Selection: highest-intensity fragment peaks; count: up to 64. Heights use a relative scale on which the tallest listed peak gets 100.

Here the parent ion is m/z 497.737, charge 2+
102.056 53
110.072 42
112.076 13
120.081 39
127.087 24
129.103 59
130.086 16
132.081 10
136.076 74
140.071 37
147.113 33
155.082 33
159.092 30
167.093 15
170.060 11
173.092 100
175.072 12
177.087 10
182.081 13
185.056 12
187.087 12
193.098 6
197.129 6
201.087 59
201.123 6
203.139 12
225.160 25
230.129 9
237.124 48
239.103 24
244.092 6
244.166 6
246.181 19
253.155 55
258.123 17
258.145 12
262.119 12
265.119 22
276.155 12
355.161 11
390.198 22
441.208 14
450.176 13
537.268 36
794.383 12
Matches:
1) AEAWFNEK (prob. 0.99)
PTMs: none | Chemical formula: C46H63N11O14 | Theoretical neutral mass: 993.4556 Da | Explained intensity: 43% | Cleavages seen: 5 of 7 | Cleavage: one end was not made by the enzyme | Residues the ladder does not order: A1-E2, A3-W4
Fragment annotation: 102.056 is E immonium; 120.081 is F immonium; 129.103 is y1-H2O; 130.086 is y1-NH3; 147.113 is y1; 159.092 is W immonium; 173.092 is a2; 201.087 is b2; 258.145 is y2-H2O; 276.155 is y2; 390.198 is y3; 537.268 is y4; 794.383 is y6

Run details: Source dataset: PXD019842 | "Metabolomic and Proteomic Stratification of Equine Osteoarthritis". Source organism: Equus caballus. Sample conditions: material: synovial fluid; extract: ProteoMiner depleted. The peptides come from proteins digested with trypsin. MS/MS acquired on Q Exactive.